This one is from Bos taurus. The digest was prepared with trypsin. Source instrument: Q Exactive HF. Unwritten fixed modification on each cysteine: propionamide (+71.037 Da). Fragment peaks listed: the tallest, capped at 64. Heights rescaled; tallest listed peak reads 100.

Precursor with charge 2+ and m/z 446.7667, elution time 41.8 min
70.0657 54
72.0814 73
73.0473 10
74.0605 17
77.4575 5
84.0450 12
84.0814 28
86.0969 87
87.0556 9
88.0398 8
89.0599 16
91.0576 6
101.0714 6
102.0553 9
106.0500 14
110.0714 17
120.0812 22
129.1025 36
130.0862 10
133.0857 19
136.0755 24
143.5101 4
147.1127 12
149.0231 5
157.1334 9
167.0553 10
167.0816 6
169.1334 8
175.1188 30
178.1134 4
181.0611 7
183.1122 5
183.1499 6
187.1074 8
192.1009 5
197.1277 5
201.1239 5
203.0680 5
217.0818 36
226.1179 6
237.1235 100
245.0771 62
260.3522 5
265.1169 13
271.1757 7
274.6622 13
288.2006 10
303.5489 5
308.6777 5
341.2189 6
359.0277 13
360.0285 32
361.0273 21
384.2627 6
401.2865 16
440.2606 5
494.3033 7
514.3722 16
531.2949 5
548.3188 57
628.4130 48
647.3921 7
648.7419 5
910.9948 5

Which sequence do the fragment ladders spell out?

The precursor at m/z 446.7667 with charge 2+ has a neutral mass of 891.519 Da.

The y-ion series, read from the C-terminus, with a start of 19.018 (water plus a proton):
y1 175.1188: +156.1010 = R
y2 288.2006: +113.0818 = L/I
y3 401.2865: +113.0859 = L/I
y4 514.3722: +113.0857 = L/I
y5 628.4130: +114.0408 = N
MH+ - last y ion: 264.11 = possibly T + Y (order not shown)

Reading, N- to C-terminus: [gap 264.11]NLLLR (unresolved stretches are given as masses). Read L as L or I.

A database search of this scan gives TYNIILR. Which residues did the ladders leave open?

264.11: TY, 264.111 by calculation
The whole peptide comes to 891.518 Da, against 891.519 measured.

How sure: 99%
Labelled peaks: 74.0605 = a1 | 86.0969 = imm(L/I) | 87.0556 = imm(N) | 136.0755 = imm(Y) | 175.1188 = y1 | 237.1235 = a2 | 265.1169 = b2 | 271.1757 = y2-17 | 288.2006 = y2 | 341.2189 = int(NII) | 384.2627 = y3-17 | 401.2865 = y3 | 514.3722 = y4 | 628.4130 = y5